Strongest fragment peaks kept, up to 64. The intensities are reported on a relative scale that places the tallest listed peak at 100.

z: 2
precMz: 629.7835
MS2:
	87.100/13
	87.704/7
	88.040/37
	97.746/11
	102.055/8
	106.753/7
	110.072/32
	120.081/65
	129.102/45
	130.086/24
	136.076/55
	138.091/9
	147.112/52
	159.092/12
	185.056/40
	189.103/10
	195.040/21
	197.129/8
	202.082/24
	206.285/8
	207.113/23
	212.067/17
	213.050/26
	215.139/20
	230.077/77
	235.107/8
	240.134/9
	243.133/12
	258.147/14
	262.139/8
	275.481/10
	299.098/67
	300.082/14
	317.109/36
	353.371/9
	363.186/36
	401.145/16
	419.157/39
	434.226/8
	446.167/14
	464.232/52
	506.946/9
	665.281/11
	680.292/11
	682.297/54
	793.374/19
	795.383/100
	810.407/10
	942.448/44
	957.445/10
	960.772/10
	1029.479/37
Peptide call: DNSFIW[+31.9898]TSEK, probability 90%
Mods: dioxidation on W6
Formula: C55H79N13O21
Monoisotopic mass: 1257.5513 Da
Share of listed intensity explained: 68%
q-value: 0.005
Observed mass: 1257.552 Da
Fragment matches:
795.383,y6
230.077,b2
299.098,b3-H2O
120.081,imm(F)
682.297,y5
464.232,y4
147.112,y1
129.102,y1-H2O
942.448,y7
88.040,a1
1029.479,y8
317.109,b3
363.186,y3
213.050,b2-NH3
130.086,y1-NH3
202.082,a2
207.113,int(SF-CO)
212.067,b2-H2O
300.082,b3-NH3
446.167,b4-H2O
258.147,y2-H2O
159.092,imm(W)
665.281,y5-NH3
102.055,imm(E)
235.107,int(SF)

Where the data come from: Organism of origin: Flavobacterium johnsoniae. Protein cleavage by trypsin. What were the spectra measured on? Q Exactive Plus. Fragment peaks have been charge-reduced to 1+ wherever their charge could be determined.